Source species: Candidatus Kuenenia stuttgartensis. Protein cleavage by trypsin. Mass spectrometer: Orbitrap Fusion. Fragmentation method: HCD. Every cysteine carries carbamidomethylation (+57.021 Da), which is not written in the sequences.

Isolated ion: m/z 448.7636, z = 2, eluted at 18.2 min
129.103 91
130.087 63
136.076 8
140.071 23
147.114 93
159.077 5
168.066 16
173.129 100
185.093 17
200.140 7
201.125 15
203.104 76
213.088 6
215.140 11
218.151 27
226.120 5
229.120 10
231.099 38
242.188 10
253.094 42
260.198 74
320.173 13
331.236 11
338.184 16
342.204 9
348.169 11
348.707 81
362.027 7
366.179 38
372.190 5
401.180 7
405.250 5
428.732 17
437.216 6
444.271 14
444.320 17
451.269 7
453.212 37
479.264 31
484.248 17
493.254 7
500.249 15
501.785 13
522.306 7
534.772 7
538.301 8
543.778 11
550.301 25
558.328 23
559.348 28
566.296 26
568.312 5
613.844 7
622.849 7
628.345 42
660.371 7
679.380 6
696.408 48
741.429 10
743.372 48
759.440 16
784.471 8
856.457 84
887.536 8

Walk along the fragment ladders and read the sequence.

The 2+ precursor ion, m/z 448.7636, has neutral mass 895.513 Da.

y ions in order from the C-terminus, measured from water plus a proton (19.018):
y1 147.114: +128.096 = K
y2 218.151: +71.037 = A
y3 331.236: +113.085 = L/I
y4 444.320: +113.084 = L/I
y5 559.348: +115.028 = D
y6 696.408: +137.060 = H
Gap between the last y ion and the whole peptide (MH+): 200.11 = perhaps L/I + S, or T + V (order unknown)

b ladder, read from the N-terminal end, beginning with a proton (1.007):
b2 201.125: +200.118 = perhaps L/I + S, or T + V (order unknown)
b3 338.184: +137.059 = H
b4 453.212: +115.028 = D
b5 566.296: +113.084 = L/I
b6 679.380: +113.084 = L/I
Whole peptide (MH+, less water) minus the last b ion: 199.13 = perhaps A + K (order unknown)

Result: {200.118}HDLLAK, incomplete where a mass is shown. Any L could be I.

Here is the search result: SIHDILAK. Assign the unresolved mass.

200.118: SI, 200.116 by calculation
The whole peptide comes to 895.513 Da, against 895.513 measured.

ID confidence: secure, 99%
Ion assignments: y1-H2O at 129.103, y1-NH3 at 130.087, y1 at 147.114, a2 at 173.129, y2-H2O at 200.140, b2 at 201.125, y2 at 218.151, b3-H2O at 320.173, y3 at 331.236, b3 at 338.184, int DIL at 342.204, y6²⁺ at 348.707, int IHD at 366.179, y7²⁺ at 405.250, y4 at 444.320, b4 at 453.212, int IHDI at 479.264, a5 at 538.301, y5 at 559.348, b5 at 566.296, b6 at 679.380, y6 at 696.408